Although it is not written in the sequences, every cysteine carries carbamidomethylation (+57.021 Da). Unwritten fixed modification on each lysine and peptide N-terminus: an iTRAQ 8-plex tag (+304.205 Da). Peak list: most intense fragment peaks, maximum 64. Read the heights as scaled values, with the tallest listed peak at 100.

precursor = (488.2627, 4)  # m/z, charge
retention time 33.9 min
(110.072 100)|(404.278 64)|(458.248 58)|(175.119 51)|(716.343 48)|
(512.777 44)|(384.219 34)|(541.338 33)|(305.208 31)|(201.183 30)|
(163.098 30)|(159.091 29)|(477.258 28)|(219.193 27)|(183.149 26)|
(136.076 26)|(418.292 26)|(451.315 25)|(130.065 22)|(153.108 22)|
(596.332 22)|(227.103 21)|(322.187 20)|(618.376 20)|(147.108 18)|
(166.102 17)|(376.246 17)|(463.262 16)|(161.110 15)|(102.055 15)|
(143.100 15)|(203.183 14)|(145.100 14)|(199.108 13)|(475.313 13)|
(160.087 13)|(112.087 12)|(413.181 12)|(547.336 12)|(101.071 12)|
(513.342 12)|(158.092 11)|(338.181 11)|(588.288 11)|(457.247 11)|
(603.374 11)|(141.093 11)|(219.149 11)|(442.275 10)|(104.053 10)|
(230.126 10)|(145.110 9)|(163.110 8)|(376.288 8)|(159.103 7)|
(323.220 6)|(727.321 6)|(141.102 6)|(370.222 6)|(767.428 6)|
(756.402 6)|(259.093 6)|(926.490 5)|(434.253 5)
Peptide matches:
1. VHPEWAPIGAEHFR [almost certain, 99%]
Formula: C84[13C]7H132N25[15N]O22; Calculated mass: 1949.0215 Da; Error: +0.1 ppm; Explained intensity: 46%; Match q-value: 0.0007; Protein: Peptidyl-prolyl cis-trans isomerase (PCOR1329_LOCUS69139, A0ABN9WQH9); Residues whose order the peaks leave open: P3-E4, P7-I8, G9-A10
What each peak is:
imm(E): 102.055
imm(H): 110.072
imm(R-NH3): 112.087
y1-NH3: 158.092
imm(W): 159.091
y1: 175.119
PE-CO internal: 199.108
PE internal: 227.103
y3^2: 230.126
y2: 322.187
a1: 376.288
b4^2: 384.219
b1: 404.278
PEW internal: 413.181
b5^2: 477.258
b6^2: 512.777
a2: 513.342
b2: 541.338
y4: 588.288
y6: 716.343
b4: 767.428
y8: 926.490

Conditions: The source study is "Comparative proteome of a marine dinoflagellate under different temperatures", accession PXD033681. The sample was obtained from Prorocentrum donghaiense. Sample details: material: cells; medium: K medium in filtered seawater (30 psu); itraq mix: 19, 22, 25 and 28 °C, two biological replicates each. Proteins were digested with trypsin. Acquisition details: instrument Q Exactive, fragmentation HCD.